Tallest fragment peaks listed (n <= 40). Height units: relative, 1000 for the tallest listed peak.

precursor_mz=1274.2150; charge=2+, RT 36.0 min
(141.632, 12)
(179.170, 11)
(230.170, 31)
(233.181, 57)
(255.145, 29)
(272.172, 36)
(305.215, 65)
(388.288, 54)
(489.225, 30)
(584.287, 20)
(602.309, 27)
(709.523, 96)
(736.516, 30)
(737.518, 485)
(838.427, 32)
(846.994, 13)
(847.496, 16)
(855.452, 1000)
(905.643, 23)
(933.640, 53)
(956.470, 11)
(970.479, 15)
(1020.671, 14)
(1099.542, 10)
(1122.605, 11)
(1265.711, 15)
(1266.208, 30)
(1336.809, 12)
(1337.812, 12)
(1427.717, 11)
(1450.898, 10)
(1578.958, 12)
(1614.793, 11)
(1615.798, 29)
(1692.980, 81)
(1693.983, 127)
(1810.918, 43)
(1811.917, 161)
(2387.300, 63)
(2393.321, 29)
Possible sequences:
  (+304.21)-K(+304.21)PVSTTNLQDPGVLGC(+57.02)PR: 99%
Mods: a TMTpro tag on the N-terminus, a TMTpro tag on K1 and carbamidomethylation on C16
Elemental formula: C98[13C]14H189N27[15N]4O33S
Calculated mass: 2546.4136 Da
Precursor mass error: +0.7 ppm
Share of listed intensity explained: 81%
Cleavages seen: 9 of 17
Protein match: Nuclear pore complex protein Nup205 (NUP205, Q92621)
Peak annotations: 272.172 [y2], 489.225 [y4], 602.309 [y5], 855.452 [y8], 970.479 [y9], 1614.793 [y15], 1810.918 [y17], 737.518 [b1], 933.640 [b3], 1020.671 [b4], 1336.809 [b7], 1692.980 [b10], 846.994 [b10 2+], 255.145 [y2-NH3], 838.427 [y8-NH3], 709.523 [a1], 905.643 [a3], 1265.711 [precursor-NH3 2+], 584.287 [internal PGVLGC(+57.02)], 305.215 [cleaved tag], 847.496 [b10 2+ iso1], 1266.208 [precursor-NH3 2+ iso1], 1337.812 [b7 iso1], 1693.983 [b10 iso1]

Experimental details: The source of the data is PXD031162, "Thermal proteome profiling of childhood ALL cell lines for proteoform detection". Species sampled: Homo sapiens. Conditions of this sample: material: cells; health: childhood B cell precursor acute lymphoblastic leukemia; extract: soluble protein after heat treatment; fraction: 56. enzyme=trypsin. Mass spectrometer: Q Exactive HF. Fragmentation method: HCD.